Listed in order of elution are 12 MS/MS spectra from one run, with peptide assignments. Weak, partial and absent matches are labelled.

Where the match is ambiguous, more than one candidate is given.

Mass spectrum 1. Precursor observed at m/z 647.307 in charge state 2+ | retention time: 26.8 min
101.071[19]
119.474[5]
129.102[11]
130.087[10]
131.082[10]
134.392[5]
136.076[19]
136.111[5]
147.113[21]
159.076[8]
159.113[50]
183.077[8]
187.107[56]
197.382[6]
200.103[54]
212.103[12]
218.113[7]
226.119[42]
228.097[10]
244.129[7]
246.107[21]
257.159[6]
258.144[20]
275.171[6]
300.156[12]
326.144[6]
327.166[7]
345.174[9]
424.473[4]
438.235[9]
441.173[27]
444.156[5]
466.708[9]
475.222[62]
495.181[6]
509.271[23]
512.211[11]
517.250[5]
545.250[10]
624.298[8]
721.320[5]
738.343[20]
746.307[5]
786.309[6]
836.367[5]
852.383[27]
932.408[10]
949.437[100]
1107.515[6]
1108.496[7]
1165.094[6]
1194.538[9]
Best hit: VSGTPNNDAYQK (prob. 0.99)
Molecular formula: C54H84N16O21 | Matched intensity: 82% | Bond coverage: 11 of 11 | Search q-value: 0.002 | Order not fixed by the main ion series: none
Ion assignments: 949.437 y8; 475.222 y8(2+); 187.107 b2; 159.113 a2; 226.119 b3-H2O; 441.173 internal-PNND; 852.383 y7; 509.271 y4; 147.113 y1; 246.107 internal-SGT; 738.343 y6; 258.144 y2-NH3; 101.071 imm(Q); 136.076 imm(Y); 212.103 internal-PN; 512.211 internal-PNNDA; 129.102 y1-H2O; 932.408 y8-NH3; 130.087 y1-NH3; 131.082 internal-GT-CO; 228.097 internal-SGT-H2O; 545.250 y10-H2O(2+); 345.174 b4; 1194.538 y11; 438.235 y3; 466.708 y8-NH3(2+); 624.298 y5; 159.076 internal-GT; 327.166 b4-H2O; 244.129 b3; 275.171 y2; 1107.515 y10; 326.144 internal-PNN; 257.159 y2-H2O; 721.320 y6-NH3

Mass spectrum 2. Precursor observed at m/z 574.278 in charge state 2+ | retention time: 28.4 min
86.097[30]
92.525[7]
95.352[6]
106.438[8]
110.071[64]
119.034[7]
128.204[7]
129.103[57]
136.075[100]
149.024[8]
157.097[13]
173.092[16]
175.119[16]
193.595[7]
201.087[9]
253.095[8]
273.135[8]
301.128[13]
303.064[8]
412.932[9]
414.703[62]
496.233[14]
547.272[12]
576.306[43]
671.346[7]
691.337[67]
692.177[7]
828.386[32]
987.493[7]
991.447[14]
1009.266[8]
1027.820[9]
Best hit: GVYHDNTVSR (prob. 0.99)
Molecular formula: C48H74N16O17 | Matched intensity: 75% | Bond coverage: 5 of 9 | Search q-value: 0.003 | Order not fixed by the main ion series: G1-V2, N6-S9
Ion assignments: 136.075 imm(Y); 691.337 y6; 110.071 imm(H); 414.703 y7(2+); 129.103 a2; 576.306 y5; 828.386 y7; 175.119 y1; 496.233 y8(2+); 991.447 y8; 157.097 b2; 301.128 internal-YH; 253.095 internal-HD; 273.135 internal-YH-CO

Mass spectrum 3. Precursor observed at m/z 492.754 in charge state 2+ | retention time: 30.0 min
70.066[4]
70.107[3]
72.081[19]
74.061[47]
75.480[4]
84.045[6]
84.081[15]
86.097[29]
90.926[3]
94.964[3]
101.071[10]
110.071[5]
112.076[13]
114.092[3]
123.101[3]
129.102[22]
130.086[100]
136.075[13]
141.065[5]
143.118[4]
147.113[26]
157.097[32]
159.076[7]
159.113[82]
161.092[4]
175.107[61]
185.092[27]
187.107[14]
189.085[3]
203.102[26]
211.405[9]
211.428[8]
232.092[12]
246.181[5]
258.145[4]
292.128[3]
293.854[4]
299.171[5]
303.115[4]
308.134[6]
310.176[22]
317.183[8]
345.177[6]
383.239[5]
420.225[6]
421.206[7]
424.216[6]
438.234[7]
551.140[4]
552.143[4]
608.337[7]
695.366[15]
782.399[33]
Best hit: TTSSGLQYK (prob. 0.99)
Molecular formula: C42H69N11O16 | Matched intensity: 66% | Bond coverage: 6 of 8 | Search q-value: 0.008 | Order not fixed by the main ion series: G5-L6
Ion assignments: 130.086 y1-NH3; 175.107 a2; 74.061 a1; 782.399 y7; 86.097 imm(L/I); 185.092 b2-H2O; 203.102 b2; 147.113 y1; 129.102 y1-H2O; 310.176 y2; 695.366 y6; 84.081 imm(K-NH3); 136.075 imm(Y); 232.092 internal-SSG; 101.071 imm(Q); 421.206 y3-NH3; 438.234 y3; 608.337 y5; 84.045 imm(Q-NH3); 345.177 internal-SSGL; 420.225 y3-H2O; 299.171 internal-GLQ; 161.092 internal-TS-CO; 258.145 internal-SGL; 189.085 internal-TS; 292.128 internal-QY

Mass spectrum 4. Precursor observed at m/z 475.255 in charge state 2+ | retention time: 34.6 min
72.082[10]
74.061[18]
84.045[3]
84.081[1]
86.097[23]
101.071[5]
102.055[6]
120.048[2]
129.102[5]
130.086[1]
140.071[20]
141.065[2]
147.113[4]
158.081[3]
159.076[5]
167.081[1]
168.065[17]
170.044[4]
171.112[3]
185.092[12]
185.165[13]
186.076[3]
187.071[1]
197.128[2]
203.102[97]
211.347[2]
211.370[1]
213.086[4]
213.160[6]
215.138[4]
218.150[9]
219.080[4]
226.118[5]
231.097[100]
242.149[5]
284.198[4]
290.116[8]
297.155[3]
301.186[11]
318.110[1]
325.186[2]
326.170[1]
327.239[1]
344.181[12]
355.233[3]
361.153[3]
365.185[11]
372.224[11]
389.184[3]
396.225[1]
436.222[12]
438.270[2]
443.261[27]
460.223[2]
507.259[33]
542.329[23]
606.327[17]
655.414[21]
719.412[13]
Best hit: TELVAAM(ox)AK (prob. 0.99)
Molecular formula: C40H72N10O14S | Matched intensity: 84% | Bond coverage: 7 of 8 | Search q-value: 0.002 | Order not fixed by the main ion series: T1-E2
Ion assignments: 231.097 b2; 203.102 a2; 507.259 y5; 443.261 y5-CH4SO; 542.329 y6-CH4SO; 86.097 imm(L/I); 655.414 y7-CH4SO; 74.061 a1; 606.327 y6; 185.165 internal-LV-CO; 719.412 y7; 344.181 b3; 436.222 y4; 365.185 y3; 372.224 y4-CH4SO; 301.186 y3-CH4SO; 72.082 imm(V); 218.150 y2; 290.116 internal-AAM(ox); 213.160 internal-LV; 102.055 imm(E); 129.102 y1-H2O; 242.149 internal-VAA; 147.113 y1; 284.198 internal-LVA; 213.086 b2-H2O; 219.080 internal-AM(ox); 84.045 imm(E-H2O); 361.153 internal-AAM(ox)A; 389.184 internal-VAAM(ox); 355.233 internal-LVAA; 171.112 internal-VA; 326.170 b3-H2O; 130.086 y1-NH3; 84.081 imm(K-NH3)

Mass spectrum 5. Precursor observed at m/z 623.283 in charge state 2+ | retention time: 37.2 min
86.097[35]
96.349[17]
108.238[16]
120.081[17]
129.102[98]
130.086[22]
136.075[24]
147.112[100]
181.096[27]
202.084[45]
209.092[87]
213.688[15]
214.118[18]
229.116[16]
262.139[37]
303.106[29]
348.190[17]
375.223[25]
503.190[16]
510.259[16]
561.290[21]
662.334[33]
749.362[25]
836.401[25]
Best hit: (pyro)-QPSNSSTGELDK (prob. 0.99)
Molecular formula: C50H80N14O23 | Matched intensity: 76% | Bond coverage: 8 of 11 | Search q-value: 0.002 | Order not fixed by the main ion series: Q1-P2, S3-N4, G8-E9
Ion assignments: 147.112 y1; 129.102 y1-H2O; 209.092 b2; 202.084 internal-SN; 262.139 y2; 86.097 imm(L/I); 662.334 y6; 181.096 a2; 836.401 y8; 375.223 y3; 749.362 y7; 130.086 y1-NH3; 561.290 y5; 229.116 internal-LD

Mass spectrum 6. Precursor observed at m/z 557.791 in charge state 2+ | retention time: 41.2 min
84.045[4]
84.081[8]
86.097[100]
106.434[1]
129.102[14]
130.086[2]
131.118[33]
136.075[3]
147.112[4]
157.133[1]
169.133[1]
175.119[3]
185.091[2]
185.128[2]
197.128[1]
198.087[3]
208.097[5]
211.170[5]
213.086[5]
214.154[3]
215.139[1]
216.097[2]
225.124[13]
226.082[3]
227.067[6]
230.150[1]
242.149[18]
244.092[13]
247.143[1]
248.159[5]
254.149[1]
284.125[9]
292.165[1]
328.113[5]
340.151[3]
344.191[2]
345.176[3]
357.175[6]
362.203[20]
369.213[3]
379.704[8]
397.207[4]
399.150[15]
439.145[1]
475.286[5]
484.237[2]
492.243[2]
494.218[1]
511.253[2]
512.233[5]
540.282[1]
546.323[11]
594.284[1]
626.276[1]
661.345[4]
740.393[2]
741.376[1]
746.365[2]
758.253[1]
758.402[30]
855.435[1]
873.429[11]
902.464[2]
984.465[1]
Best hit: LQDPDAINTK (prob. 0.99)
Molecular formula: C47H79N13O18 | Matched intensity: 79% | Bond coverage: 8 of 9 | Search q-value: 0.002 | Order not fixed by the main ion series: L1-Q2
Ion assignments: 86.097 imm(L/I); 758.402 y7; 362.203 y3; 242.149 b2; 399.150 internal-DPDA; 129.102 y1-H2O; 225.124 b2-NH3; 244.092 internal-QD; 873.429 y8; 546.323 y5; 284.125 internal-PDA; 379.704 y7(2+); 84.081 imm(K-NH3); 357.175 b3; 475.286 y4; 213.086 internal-DP; 248.159 y2; 328.113 internal-DPD; 147.112 y1; 84.045 imm(Q-NH3); 661.345 y6; 397.207 internal-PDAI; 345.176 y3-NH3; 214.154 a2; 340.151 b3-NH3; 198.087 internal-NT-H2O; 492.243 y9-H2O(2+); 216.097 internal-NT; 130.086 y1-NH3; 185.091 internal-DP-CO; 740.393 y7-H2O; 511.253 internal-PDAIN; 185.128 internal-AI; 344.191 y3-H2O; 984.465 y9-NH3; 230.150 y2-H2O; 741.376 y7-NH3; 157.133 internal-AI-CO

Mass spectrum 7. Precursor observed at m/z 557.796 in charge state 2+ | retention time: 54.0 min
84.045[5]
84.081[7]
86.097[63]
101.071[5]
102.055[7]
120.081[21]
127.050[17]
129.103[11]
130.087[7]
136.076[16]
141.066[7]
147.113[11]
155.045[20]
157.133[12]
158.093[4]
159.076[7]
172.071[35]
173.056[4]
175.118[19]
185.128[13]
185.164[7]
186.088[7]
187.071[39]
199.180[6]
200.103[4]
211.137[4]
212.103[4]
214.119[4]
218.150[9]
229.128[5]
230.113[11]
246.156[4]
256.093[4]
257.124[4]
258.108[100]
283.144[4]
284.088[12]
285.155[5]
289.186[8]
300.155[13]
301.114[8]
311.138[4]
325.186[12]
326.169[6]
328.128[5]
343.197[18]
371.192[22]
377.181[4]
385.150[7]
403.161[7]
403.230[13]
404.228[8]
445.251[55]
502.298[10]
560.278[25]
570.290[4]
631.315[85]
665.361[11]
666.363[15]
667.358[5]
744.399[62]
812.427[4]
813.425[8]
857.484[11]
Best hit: ADALIADAQAR (prob. 0.99)
Molecular formula: C46H79N15O17 | Matched intensity: 61% | Bond coverage: 8 of 10 | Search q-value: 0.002 | Order not fixed by the main ion series: A1-D2, A8-Q9
Ion assignments: 258.108 b3; 631.315 y6; 86.097 imm(L/I); 744.399 y7; 445.251 y4; 187.071 b2; 560.278 y5; 371.192 b4; 175.118 y1; 343.197 a4; 185.128 internal-AL; 300.155 internal-DAL; 157.133 internal-AL-CO; 230.113 a3; 857.484 y8; 159.076 a2; 101.071 imm(Q); 229.128 y2-NH3; 84.045 imm(Q-NH3); 246.156 y2; 200.103 internal-AQ; 158.093 y1-NH3

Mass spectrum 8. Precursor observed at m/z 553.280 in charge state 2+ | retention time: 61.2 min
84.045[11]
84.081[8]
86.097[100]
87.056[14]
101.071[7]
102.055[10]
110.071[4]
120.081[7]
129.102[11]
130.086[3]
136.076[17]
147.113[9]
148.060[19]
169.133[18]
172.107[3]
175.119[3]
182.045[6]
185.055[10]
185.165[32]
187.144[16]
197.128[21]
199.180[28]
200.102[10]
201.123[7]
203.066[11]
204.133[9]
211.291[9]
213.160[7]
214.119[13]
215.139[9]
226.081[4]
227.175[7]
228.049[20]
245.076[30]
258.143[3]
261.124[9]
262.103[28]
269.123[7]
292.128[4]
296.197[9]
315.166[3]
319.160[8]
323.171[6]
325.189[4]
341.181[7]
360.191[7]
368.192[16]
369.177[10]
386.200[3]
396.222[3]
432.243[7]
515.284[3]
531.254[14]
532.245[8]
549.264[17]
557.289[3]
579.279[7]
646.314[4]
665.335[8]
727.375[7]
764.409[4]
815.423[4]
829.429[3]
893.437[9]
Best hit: QASVYPVVNE (prob. 0.99)
Molecular formula: C49H76N12O17 | Matched intensity: 36% | Bond coverage: 6 of 9 | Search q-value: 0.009 | Order not fixed by the main ion series: Q1-A2, S3-V4
Ion assignments: 245.076 y2-NH3; 262.103 y2; 148.060 y1; 549.264 b5; 136.076 imm(Y); 368.192 b4-H2O; 87.056 imm(N); 531.254 b5-H2O; 84.045 imm(E-H2O); 369.177 b4-NH3; 102.055 imm(E); 200.102 b2; 296.197 internal-PVV; 532.245 b5-NH3; 101.071 a1; 269.123 b3-H2O; 727.375 b7-H2O; 360.191 internal-VYP; 646.314 b6; 386.200 b4; 172.107 a2; 557.289 y5; 258.143 internal-ASV

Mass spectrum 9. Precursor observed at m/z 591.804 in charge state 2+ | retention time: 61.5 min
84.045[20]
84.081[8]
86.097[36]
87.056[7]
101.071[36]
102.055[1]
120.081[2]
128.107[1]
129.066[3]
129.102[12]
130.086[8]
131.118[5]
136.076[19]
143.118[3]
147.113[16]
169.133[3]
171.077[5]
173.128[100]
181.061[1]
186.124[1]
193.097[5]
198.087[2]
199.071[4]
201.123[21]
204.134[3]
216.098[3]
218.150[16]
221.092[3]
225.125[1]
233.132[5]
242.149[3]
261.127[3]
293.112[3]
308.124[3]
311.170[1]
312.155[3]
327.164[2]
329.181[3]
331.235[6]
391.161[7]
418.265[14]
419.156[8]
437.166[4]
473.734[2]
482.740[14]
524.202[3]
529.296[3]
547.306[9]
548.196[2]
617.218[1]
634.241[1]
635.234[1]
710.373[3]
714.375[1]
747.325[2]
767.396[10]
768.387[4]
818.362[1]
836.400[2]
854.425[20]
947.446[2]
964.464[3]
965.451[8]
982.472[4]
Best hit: SLQSGYESLAK (prob. 0.50); SLQSGYESIAK (prob. 0.50)
Ion assignments (top candidate): 173.128 a2; 86.097 imm(L/I); 101.071 imm(Q); 201.123 b2; 854.425 y8; 84.045 imm(E-H2O); 136.076 imm(Y); 147.113 y1; 218.150 y2; 418.265 y4; 482.740 y9-H2O(2+); 129.102 y1-H2O; 767.396 y7; 547.306 y5; 965.451 b9; 84.081 imm(K-NH3); 130.086 y1-NH3; 331.235 y3; 193.097 internal-GY-CO; 982.472 y9; 437.166 internal-SGYE; 293.112 internal-YE; 529.296 y5-H2O; 221.092 internal-GY; 710.373 y6; 329.181 b3; 964.464 y9-H2O; 312.155 b3-NH3; 216.098 internal-QS; 242.149 internal-LQ; 308.124 internal-SGY; 747.325 b7-H2O; 947.446 b9-H2O; 198.087 internal-QS-H2O; 311.170 b3-H2O; 102.055 imm(E)

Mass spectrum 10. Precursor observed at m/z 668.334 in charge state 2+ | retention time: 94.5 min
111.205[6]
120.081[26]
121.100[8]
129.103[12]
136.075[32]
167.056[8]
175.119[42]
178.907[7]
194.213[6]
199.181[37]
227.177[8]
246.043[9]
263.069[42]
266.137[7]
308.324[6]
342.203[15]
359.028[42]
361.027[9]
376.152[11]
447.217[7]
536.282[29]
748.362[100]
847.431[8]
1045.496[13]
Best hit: ILDM(ox)VPDFVDR (prob. 0.99)
Molecular formula: C59H94N14O19S | Matched intensity: 68% | Bond coverage: 6 of 10 | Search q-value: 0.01 | Order not fixed by the main ion series: P6-D7, F8-D10
Ion assignments: 748.362 y6; 175.119 y1; 263.069 internal-DM(ox); 199.181 a2; 536.282 y4; 120.081 imm(F); 342.203 b3; 1045.496 y9-CH4SO; 376.152 internal-LDM(ox); 847.431 y7; 227.177 b2

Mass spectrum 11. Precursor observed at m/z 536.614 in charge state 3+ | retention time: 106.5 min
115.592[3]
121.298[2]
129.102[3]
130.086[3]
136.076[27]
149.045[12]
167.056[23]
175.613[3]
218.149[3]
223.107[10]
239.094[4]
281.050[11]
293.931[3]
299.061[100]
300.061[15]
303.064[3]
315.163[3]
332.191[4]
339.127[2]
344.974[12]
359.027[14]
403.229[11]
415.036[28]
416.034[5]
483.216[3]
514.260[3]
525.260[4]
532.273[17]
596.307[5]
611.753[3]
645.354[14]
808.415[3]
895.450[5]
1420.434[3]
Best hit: IGTVGDAVSYIEANAK (prob. 0.90)
Molecular formula: C70H114N18O25 | Matched intensity: 29% | Bond coverage: 7 of 15 | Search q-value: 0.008 | Order not fixed by the main ion series: I1-V8, A15-K16
Ion assignments: 136.076 imm(Y); 532.273 y5; 645.354 y6; 403.229 y4; 596.307 b7-H2O; 895.450 y8; 525.260 b6-H2O; 332.191 y3; 218.149 y2; 808.415 y7; 129.102 y1-H2O; 514.260 y5-H2O; 130.086 y1-NH3; 315.163 y3-NH3

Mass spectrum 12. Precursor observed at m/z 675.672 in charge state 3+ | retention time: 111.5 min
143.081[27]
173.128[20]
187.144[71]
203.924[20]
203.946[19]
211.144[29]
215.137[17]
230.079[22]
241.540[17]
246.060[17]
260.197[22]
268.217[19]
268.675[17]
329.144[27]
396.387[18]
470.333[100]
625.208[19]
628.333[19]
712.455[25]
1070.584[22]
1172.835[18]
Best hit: AAADVYM(ox)FANDQLEPLIK (prob. 0.90)
Molecular formula: C91H141N21O29S | Matched intensity: 57% | Bond coverage: 6 of 17 | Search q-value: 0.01 | Order not fixed by the main ion series: A3-D4, V5-Q12, L13-E14, I17-K18
Ion assignments: 470.333 y4; 187.144 y3(2+); 211.144 internal-PL; 143.081 b2; 329.144 b4; 712.455 y6; 230.079 internal-ND; 260.197 y2

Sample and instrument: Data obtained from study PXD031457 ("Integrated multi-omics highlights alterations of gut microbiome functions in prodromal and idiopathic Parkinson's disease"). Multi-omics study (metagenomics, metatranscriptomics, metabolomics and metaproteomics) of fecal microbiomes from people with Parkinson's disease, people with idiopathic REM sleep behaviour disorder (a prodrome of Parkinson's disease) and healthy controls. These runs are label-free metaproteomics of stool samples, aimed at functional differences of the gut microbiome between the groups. Experimental condition: organism: human gut metagenome; material: feces; clinical group: idiopathic REM sleep behaviour disorder. Protease: trypsin. Instrument: Q Exactive HF.